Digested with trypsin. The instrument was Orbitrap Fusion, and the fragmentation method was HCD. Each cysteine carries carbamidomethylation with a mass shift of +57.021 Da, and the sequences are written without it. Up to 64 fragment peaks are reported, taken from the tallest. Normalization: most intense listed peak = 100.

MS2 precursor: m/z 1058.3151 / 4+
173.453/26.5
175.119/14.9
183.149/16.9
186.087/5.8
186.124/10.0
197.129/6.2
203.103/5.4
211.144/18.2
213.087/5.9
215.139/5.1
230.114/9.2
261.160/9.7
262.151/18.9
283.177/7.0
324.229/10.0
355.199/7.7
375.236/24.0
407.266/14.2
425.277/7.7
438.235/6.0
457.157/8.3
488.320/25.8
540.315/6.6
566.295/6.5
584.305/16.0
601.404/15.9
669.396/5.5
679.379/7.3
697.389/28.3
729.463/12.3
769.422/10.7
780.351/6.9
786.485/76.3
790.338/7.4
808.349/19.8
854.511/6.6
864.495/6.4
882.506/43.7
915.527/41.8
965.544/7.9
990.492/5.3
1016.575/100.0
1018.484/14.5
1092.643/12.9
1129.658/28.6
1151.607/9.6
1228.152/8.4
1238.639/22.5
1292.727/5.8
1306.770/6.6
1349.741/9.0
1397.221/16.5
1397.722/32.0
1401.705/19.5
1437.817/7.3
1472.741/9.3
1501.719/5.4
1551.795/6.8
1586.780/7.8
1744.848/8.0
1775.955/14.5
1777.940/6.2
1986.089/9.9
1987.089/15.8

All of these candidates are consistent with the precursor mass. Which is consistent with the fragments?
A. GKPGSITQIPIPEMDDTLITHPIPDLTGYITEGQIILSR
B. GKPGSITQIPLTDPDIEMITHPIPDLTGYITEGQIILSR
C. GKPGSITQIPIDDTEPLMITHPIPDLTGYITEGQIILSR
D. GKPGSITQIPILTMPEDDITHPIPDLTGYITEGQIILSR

D - GKPGSITQIPILTMPEDDITHPIPDLTGYITEGQIILSR. Looking at matched b and y ions, we get 21 for A, 21 for B, 21 for C and 24 for D.

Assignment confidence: 99%
What each peak is: {"y1": 175.119, "internal IP-CO": 183.149, "internal GQ": 186.087, "b2": 186.124, "internal IT-H2O": 197.129, "internal IP": 211.144, "internal PD": 213.087, "internal IT": 215.139, "internal TQ": 230.114, "y2": 262.151, "b3": 283.177, "internal IPI": 324.229, "internal PGSI": 355.199, "y3": 375.236, "internal PILT": 425.277, "internal PEDD": 457.157, "y4": 488.320, "b6": 540.315, "internal PGSITQ": 584.305, "y5": 601.404, "y6": 729.463, "b8": 769.422, "y7": 786.485, "a9": 854.511, "b9-H2O": 864.495, "b9": 882.506, "y8": 915.527, "y9": 1016.575, "b11": 1092.643, "y10": 1129.658, "b23²⁺": 1228.152, "y11": 1292.727, "b13": 1306.770, "y12": 1349.741, "y25²⁺": 1397.221, "y25²⁺ 13C": 1397.722, "b14": 1437.817, "y16": 1775.955, "y18": 1986.089, "y18 13C": 1987.089}